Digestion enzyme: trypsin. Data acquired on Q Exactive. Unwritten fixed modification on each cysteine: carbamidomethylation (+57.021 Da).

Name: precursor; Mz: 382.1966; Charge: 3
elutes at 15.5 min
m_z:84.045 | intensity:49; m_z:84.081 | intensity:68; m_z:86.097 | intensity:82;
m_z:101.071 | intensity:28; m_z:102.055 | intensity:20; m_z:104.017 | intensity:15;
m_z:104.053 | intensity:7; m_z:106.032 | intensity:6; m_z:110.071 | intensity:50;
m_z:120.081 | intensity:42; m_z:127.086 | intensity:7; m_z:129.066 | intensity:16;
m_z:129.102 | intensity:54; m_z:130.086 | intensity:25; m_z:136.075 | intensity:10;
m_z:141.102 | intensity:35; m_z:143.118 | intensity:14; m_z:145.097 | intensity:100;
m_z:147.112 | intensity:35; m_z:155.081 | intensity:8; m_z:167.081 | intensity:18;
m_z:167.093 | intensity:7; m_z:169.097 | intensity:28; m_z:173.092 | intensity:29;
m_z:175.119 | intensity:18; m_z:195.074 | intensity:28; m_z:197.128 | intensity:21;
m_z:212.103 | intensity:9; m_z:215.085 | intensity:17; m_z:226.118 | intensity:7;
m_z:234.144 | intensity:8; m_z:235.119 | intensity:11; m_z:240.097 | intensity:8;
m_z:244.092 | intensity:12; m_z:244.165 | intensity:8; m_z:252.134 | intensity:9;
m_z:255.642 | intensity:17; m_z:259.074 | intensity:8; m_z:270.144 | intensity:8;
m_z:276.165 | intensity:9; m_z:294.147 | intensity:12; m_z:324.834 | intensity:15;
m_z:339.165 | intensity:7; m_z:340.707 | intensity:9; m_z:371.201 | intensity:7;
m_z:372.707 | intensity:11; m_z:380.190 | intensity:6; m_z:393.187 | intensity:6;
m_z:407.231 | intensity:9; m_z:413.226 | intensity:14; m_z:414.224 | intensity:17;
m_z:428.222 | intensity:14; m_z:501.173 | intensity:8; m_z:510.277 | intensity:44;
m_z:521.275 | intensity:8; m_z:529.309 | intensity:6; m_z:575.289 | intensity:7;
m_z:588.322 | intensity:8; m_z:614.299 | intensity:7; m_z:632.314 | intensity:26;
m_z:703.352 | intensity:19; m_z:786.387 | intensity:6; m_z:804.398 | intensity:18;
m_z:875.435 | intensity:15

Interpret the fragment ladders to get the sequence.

The 3+ precursor at m/z 382.1966 corresponds to a neutral mass of 1143.568 Da.

From the C-terminus, the y series, with water plus one proton (19.018) as its origin:
y1 147.112: +128.094 = K
y2 234.144: +87.032 = S
y3 371.201: +137.057 = H
y4 428.222: +57.021 = G
y5 575.289: +147.067 = F
y6 632.314: +57.025 = G
y7 703.352: +71.038 = A
y8 804.398: +101.046 = T
y9 875.435: +71.037 = A
Delta (MH+ - last y): 269.14 = residues left unassigned

b fragments, read from the N-terminus, starting with one proton (1.007):
b2 173.092: +172.085 = a gap that could be A + T
b3 270.144: +97.052 = P

That gives <172.085>PATAGFGHSK; these steps do not settle the rest.

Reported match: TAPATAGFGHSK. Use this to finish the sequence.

172.085 Da is TA, whose residues add up to 172.085.
Whole peptide: calculated 1143.567 Da, measured 1143.568.

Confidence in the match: high, 99%
Assigned peaks: a2 (145.097) | immonium K-NH3 (84.081) | y1-H2O (129.102) | immonium H (110.071) | immonium F (120.081) | y1 (147.112) | b2 (173.092) | y6 (632.314) | y1-NH3 (130.086) | y7 (703.352) | y8 (804.398) | y10^3 (324.834) | y9 (875.435) | y4 (428.222) | b3-H2O (252.134) | b2-H2O (155.081) | y2 (234.144) | b3 (270.144) | y3 (371.201) | y5 (575.289) | y6-H2O (614.299) | y8-H2O (786.387)